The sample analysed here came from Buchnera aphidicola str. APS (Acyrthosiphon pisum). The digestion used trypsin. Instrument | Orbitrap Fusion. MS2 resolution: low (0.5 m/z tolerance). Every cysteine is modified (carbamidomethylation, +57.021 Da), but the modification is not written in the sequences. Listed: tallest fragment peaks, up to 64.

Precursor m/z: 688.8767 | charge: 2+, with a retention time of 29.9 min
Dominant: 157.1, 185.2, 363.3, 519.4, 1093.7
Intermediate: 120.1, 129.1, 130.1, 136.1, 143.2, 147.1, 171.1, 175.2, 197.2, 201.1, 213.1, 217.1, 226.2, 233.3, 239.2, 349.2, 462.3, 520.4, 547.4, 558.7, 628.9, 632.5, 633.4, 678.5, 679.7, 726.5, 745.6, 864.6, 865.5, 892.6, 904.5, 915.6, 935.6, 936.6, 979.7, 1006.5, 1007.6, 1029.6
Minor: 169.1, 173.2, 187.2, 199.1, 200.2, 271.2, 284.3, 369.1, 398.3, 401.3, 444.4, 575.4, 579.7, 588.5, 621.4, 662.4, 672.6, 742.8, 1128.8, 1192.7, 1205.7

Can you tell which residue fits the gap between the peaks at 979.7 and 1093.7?
A residue mass of 114.0, that of asparagine (N), matches the observed gap of 114.0.

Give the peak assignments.
y1 at 147.1, y3 at 363.3, y4 at 462.3, y5 at 519.4, y6 at 632.5, y7 at 745.6, y8 at 892.6, y9 at 979.7, y10 at 1093.7, y10(2+) at 547.4, y11 at 1192.7, b2 at 185.2, b3 at 284.3, b4 at 398.3, b9 at 915.6, a2 at 157.1, y5 M+1 at 520.4, y6 M+1 at 633.4

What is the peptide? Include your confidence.
ALVNSM[+15.9949]IIGVSEK (99%)

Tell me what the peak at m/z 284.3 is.
That's b3 at m/z 284.3, in other words the first 3 residues (ALV), charge 1+.

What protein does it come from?
Large ribosomal subunit protein uL6 (rplF, P57576), residues 70 to 82.

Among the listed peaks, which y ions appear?
y1, y3, y4, y5, y6, y7, y8, y9, y10 and y11.

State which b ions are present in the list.
b2, b3, b4 and b9.